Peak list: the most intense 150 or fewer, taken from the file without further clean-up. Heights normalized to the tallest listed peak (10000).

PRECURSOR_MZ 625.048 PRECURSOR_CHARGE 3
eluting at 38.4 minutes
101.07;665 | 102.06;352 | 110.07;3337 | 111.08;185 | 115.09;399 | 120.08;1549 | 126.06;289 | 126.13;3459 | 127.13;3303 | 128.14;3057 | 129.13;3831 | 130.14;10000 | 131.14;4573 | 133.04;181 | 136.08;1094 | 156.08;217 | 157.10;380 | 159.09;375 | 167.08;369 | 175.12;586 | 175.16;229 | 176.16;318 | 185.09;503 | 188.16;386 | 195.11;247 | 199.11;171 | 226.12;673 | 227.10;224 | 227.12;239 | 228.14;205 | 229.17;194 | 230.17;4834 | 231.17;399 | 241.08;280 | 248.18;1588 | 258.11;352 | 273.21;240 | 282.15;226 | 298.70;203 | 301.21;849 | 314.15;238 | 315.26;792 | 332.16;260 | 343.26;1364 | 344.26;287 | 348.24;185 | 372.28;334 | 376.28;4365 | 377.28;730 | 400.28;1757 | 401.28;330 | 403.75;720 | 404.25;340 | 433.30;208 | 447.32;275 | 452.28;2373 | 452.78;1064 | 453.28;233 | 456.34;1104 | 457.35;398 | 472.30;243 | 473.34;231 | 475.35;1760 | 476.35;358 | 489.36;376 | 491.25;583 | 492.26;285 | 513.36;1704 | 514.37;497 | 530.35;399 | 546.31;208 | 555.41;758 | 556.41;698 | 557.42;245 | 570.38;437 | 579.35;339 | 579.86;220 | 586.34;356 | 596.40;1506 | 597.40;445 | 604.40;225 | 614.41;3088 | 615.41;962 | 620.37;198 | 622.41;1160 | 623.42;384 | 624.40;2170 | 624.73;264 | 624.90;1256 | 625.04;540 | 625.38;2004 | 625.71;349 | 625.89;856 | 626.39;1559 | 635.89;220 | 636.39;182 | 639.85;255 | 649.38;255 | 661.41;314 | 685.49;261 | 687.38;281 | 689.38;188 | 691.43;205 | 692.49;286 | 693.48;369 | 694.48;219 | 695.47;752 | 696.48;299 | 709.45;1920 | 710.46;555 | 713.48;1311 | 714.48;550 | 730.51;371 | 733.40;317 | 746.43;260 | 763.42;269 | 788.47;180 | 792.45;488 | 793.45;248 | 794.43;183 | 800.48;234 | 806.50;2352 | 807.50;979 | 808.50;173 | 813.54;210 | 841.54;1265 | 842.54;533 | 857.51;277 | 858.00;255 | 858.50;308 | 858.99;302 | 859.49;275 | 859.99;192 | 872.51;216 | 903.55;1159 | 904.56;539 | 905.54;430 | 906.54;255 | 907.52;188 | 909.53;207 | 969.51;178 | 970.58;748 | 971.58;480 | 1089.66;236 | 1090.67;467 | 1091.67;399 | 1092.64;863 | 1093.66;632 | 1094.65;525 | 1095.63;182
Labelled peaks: y1 +K(+229.16) (376.28), y2 +V (475.35), y3 +F (622.41), y4 +S (709.45), y5 +P (806.50), y5^2 (403.75), y6 +P (903.55), y6^2 (452.28), b1 +(+229.16)-A (301.21), b2 +V (400.28), b3 +L (513.36), b4 +T (614.41), b5 +V (713.48), b6 +Q (841.54), b7 +E (970.58), y4-18 (691.43), b4-18 (596.40), b5-18 (695.47), a1 (273.21), a2 (372.28), a6 (813.54), precursor^3 (625.04), internal PS-28 (157.10), internal PS-18 (167.08), internal PS (185.09), internal PP (195.11), internal EP-28 (199.11), internal EP (227.10), internal VQ (228.14), internal QE (258.11), internal PPS (282.15), internal PSF-18 (314.15), internal PSF (332.16), imm. Q (101.07), imm. E (102.06), imm. F (120.08), cleaved tag (230.17), reporter ion (126.13), reporter ion (127.13), reporter ion (128.14), reporter ion (129.13), reporter ion (130.14), reporter ion (131.14), cleaved tag 13C (231.17), y1 13C (377.28), b2 13C (401.28), y5^2 13C (404.25), y6^2 13C (452.78), y2 13C (476.35), b3 13C (514.37), b4-18 13C (597.40), b4 13C (615.41), y3 13C (623.42), b5-18 13C (696.48), y4 13C (710.46), b5 13C (714.48), y5 13C (807.50), y5 13C2 (808.50), b6 13C (842.54), y6 13C (904.56), b7 13C (971.58)
Peptide candidates:
1) (+229.16)-AVLTVQEPPSFVK(+229.16) (99%)
Modifications: a TMT 6/10/11-plex tag on the N-terminus and a TMT 6/10/11-plex tag on K13
Theoretical neutral mass: 1872.1126 Da
Matched intensity: 65%
Cleavages seen: 12 of 12
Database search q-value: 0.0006
From protein: Titin (TTN, Q8WZ42)
Position in protein: 6812-6824
Protein's organism: Homo sapiens
Residues whose order the peaks leave open: none

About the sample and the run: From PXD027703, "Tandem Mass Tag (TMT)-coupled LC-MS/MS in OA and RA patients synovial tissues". The sample was sourced from Homo sapiens. Experimental condition: run type: fraction series; material: synovial tissue; mixed groups: rheumatoid arthritis pools and osteoarthritis pools; extract: high pH reversed-phase peptide fraction. Cleaved with trypsin. Instrument = Q Exactive; fragmentation = HCD.